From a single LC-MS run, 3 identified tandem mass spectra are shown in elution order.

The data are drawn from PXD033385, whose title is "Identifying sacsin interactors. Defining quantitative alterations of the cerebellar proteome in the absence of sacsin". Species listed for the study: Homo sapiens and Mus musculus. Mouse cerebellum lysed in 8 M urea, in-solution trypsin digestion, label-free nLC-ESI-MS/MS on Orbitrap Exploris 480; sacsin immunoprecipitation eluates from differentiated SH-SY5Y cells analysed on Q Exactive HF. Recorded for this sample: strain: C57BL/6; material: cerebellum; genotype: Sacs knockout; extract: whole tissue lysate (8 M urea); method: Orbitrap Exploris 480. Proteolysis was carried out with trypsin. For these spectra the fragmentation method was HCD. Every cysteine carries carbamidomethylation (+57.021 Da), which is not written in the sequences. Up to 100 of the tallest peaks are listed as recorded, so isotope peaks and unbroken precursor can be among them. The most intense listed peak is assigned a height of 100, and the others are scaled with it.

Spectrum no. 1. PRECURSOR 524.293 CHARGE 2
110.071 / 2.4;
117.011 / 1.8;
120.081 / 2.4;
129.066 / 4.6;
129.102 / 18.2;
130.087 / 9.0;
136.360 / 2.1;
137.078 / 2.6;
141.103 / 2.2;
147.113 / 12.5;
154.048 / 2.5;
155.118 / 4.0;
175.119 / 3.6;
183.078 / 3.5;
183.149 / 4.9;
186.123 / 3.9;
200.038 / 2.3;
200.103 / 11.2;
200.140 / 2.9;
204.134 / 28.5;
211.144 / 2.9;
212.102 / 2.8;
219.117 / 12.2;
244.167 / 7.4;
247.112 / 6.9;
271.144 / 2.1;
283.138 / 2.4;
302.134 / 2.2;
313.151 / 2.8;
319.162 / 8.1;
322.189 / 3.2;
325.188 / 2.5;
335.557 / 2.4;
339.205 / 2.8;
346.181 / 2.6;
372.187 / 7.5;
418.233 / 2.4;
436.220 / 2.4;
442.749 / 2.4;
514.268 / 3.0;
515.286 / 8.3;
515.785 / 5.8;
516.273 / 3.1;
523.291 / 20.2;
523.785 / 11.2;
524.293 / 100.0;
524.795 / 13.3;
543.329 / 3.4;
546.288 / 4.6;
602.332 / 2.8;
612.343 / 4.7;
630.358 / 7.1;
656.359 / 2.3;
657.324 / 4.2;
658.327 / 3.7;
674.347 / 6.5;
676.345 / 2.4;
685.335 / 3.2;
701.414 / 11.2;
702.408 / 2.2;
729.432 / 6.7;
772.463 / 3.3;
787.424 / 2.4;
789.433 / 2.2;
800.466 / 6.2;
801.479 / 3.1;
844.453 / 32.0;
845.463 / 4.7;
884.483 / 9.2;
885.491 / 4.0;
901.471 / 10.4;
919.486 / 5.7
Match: RSVSLSVDGK (confidence 98%)
Formula: C43H78N14O16
Theoretical neutral mass: 1046.5720 Da
Protein: GTP-binding protein Di-Ras1 (Diras1, Q91Z61)
Taxon: Mus musculus
Order not shown by the fragments: R1-L5
Identified fragments:
- precursor^2+, 524.293
- b_8, 844.453
- y_2, 204.134
- y_1-H2O, 129.102
- precursor^2+ isotope, 524.795
- y_1, 147.113
- b_9, 901.471
- y_1-NH3, 130.087
- precursor-H2O^2+, 515.286
- y_3, 319.162
- b_6, 630.358
- b_7, 729.432
- precursor-H2O^2+ isotope, 515.785
- b_8 isotope, 845.463
- b_6-H2O, 612.343
- y_2-H2O, 186.123
- b_5, 543.329
- y_8-NH3, 787.424
- y_4, 418.233
- y_3-NH3, 302.134
Probable second peptide in the scan: AQATPSQPLQSSQPK, 3+, precursor 523.27. Ions: b_2 200.103, y_2 244.167, b_4 372.187, y_5 546.288, y_6 674.347, y_8 884.483

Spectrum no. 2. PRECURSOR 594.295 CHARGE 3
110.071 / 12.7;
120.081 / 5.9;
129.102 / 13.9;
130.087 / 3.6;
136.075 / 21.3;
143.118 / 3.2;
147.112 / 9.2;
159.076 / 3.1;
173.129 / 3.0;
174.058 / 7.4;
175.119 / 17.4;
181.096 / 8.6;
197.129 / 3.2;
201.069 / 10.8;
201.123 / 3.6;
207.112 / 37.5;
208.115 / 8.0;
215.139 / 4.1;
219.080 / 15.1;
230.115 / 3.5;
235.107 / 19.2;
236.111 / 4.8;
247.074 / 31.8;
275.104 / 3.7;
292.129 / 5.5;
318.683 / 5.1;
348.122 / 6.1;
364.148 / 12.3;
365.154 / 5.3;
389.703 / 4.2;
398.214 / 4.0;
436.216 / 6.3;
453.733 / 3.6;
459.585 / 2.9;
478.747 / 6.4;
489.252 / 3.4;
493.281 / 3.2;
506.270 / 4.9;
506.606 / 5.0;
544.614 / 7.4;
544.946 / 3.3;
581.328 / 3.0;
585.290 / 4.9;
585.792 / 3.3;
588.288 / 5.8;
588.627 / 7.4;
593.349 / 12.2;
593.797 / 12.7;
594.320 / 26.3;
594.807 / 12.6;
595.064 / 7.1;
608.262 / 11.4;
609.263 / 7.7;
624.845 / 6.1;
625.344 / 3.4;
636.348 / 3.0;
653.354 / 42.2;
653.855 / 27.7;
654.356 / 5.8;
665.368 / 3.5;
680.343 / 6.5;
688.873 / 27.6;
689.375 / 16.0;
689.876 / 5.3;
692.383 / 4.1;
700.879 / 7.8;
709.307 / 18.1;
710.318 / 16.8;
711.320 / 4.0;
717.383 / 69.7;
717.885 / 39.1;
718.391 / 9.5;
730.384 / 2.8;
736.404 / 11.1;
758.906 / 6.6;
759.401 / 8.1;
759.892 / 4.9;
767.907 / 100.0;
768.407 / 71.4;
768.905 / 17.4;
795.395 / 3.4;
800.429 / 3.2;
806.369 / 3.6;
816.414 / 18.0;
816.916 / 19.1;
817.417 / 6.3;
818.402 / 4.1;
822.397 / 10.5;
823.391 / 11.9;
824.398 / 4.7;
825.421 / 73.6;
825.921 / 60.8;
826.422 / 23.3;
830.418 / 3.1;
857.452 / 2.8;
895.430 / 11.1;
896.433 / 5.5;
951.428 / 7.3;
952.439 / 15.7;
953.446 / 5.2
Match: MDTGAGSIREAGGAFGKR (confidence 99%)
Formula: C73H121N25O25S
Theoretical neutral mass: 1779.8686 Da
Protein: ATPase inhibitor, mitochondrial (Atp5if1, O35143)
Taxon: Mus musculus
Order not shown by the fragments: I8-A11, G12-K17
Identified fragments:
- y_16^2+, 767.907
- y_17^2+, 825.421
- y_16^2+ isotope, 768.407
- y_15^2+, 717.383
- y_17^2+ isotope, 825.921
- y_13^2+, 653.354
- y_15^2+ isotope, 717.885
- b_2, 247.074
- y_13^2+ isotope, 653.855
- y_14^2+, 688.873
- y_17^2+ 2nd isotope, 826.422
- y_17-H2O^2+ isotope, 816.916
- y_17-H2O^2+, 816.414
- y_16^2+ 2nd isotope, 768.905
- y_1, 175.119
- y_14^2+ isotope, 689.375
- a_2, 219.080
- y_15^2+ 2nd isotope, 718.391
- y_16-NH3^2+, 759.401
- precursor-H2O^3+ isotope, 588.627
- y_16-H2O^2+, 758.906
- y_17-H2O^2+ 2nd isotope, 817.417
- b_3, 348.122
- y_12^2+, 624.845
- F immonium, 120.081
- precursor-H2O^3+, 588.288
- y_13^2+ 2nd isotope, 654.356
- y_14^2+ 2nd isotope, 689.876
- y_7, 692.383
- int. SI, 201.123
- int. TGA, 230.115
- y_12^2+ isotope, 625.344
- int. TG, 159.076
- int. SI-CO, 173.129
- y_11^2+, 581.328

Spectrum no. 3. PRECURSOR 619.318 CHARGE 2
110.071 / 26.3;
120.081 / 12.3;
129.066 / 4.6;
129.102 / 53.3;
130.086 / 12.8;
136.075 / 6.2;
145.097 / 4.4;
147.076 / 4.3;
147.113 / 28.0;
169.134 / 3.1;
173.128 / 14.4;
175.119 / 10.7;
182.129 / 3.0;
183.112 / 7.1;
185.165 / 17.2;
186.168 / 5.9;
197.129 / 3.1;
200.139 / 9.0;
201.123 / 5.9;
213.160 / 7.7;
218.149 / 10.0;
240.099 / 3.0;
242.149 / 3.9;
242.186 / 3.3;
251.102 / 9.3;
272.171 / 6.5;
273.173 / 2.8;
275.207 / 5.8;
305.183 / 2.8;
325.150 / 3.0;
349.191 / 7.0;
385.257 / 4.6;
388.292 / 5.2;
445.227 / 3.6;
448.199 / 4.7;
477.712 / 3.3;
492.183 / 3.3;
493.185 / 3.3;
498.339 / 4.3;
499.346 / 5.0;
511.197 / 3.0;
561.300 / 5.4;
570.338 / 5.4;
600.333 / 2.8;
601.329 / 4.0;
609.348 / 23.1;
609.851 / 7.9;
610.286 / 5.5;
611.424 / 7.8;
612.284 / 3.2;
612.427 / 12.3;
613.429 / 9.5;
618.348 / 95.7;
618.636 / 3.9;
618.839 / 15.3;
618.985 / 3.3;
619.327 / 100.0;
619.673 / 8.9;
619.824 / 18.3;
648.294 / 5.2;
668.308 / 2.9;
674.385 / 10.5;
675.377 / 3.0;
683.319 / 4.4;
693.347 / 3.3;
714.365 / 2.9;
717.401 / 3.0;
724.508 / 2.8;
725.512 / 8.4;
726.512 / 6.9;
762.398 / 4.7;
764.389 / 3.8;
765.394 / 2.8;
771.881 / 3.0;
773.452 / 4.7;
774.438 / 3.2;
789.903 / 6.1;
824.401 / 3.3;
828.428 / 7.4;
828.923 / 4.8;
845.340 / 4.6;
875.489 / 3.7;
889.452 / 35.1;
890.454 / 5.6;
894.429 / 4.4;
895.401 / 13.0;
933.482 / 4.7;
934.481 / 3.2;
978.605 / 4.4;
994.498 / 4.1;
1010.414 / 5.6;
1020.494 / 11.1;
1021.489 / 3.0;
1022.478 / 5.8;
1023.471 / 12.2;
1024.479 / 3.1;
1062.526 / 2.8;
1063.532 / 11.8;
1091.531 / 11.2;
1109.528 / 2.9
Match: SRGIGVFGDMAK (confidence 99%)
Formula: C53H88N16O16S
Theoretical neutral mass: 1236.6285 Da
Protein: Methionine--tRNA ligase, cytoplasmic (Mars1, Q68FL6)
Taxon: Mus musculus
Order not shown by the fragments: S1-R2, G3-I4, G5-V6
Identified fragments:
- y_1-H2O, 129.102
- b_9, 889.452
- y_1, 147.113
- y_1-NH3, 130.086
- F immonium, 120.081
- a_11, 1063.532
- b_11, 1091.531
- b_10, 1020.494
- y_2, 218.149
- y_2-H2O, 200.139
- y_3, 349.191
- y_2-NH3, 201.123
- b_9 isotope, 890.454
- b_6, 570.338
- y_10, 994.498
- b_9^2+, 445.227
- y_8, 824.401
- b_8, 774.438
- b_7, 717.401
- b_10 isotope, 1021.489
- y_6, 668.308